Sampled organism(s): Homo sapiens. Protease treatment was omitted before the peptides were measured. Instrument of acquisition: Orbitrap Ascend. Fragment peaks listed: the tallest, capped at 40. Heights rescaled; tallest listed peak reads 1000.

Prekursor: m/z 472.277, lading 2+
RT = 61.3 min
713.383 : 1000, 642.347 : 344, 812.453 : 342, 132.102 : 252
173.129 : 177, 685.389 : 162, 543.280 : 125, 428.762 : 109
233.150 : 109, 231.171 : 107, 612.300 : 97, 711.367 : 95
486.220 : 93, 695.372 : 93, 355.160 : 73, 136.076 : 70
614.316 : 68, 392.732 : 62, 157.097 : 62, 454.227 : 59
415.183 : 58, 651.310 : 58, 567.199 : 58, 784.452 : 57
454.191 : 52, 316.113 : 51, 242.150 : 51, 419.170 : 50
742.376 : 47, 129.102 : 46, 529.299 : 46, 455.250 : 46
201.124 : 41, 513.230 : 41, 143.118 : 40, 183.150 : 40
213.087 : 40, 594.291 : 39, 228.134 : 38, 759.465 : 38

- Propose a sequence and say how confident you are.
  SPDSVKVVI
Estimated confidence: secure, 98%
Close rivals: nothing close

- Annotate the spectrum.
  - b7+, 713.383
- b8+, 812.453
- y1+, 132.102
- a7+, 685.389
- y8++, 428.762
- y2+, 231.171
- b5+, 486.220
- b7-H2O+, 695.372
- b6+, 614.316
- a2+, 157.097
- a8+, 784.452
- internal PD, 213.087
- y7+, 759.465

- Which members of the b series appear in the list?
  b5, b6, b7 and b8.

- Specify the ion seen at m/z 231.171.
  The annotation at m/z 231.171 is y2+, which stands for the last 2 residues (VI), charge 1+.